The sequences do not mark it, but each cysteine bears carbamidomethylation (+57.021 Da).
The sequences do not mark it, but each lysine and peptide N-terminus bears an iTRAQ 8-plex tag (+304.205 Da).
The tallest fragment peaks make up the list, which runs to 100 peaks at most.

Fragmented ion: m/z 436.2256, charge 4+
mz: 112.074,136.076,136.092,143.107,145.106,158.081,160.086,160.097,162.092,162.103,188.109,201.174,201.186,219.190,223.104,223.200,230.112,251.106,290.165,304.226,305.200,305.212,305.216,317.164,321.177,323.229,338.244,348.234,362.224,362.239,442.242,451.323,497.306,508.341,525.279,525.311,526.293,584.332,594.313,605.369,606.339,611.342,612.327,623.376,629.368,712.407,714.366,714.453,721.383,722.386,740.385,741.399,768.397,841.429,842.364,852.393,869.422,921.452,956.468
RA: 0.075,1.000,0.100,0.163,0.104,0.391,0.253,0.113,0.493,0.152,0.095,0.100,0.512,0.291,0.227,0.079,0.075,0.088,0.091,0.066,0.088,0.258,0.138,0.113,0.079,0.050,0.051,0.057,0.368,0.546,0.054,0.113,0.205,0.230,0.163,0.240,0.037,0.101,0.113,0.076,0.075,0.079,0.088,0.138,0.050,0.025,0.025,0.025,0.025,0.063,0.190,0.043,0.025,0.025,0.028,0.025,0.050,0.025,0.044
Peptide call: GYSQESYDGK
How sure: 0.99
Other contenders: none
Modified residues: only the fixed ones
Chemical formula: C62[13C]14H116N18[15N]2O26
Calculated monoisotopic mass: 1740.8780 Da
Precursor mass error: -2.7 ppm
Share of listed intensity explained: 38%
Source protein: MHC class I antigen (FLAI-E, A0A516V164)
Precursor neutral mass: 1740.873 Da
Identified fragments: Y immonium = 136.076; intact tag = 305.212; b1 = 362.239; y1 = 451.323; a2 = 497.306; y2 = 508.341; a3 = 584.332; b3-18 = 594.313; y3-17 = 606.339; b3 = 612.327; y3 = 623.376; b4-18 = 722.386; b4 = 740.385; b5-17 = 852.393; b5 = 869.422; b6 = 956.468

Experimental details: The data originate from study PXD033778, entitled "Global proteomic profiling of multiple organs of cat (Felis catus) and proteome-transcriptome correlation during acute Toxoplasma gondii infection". Source species: Felis catus. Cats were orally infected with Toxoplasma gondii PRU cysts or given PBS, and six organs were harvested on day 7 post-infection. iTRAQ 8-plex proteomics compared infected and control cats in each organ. Digest: trypsin. Recorded on TripleTOF 5600.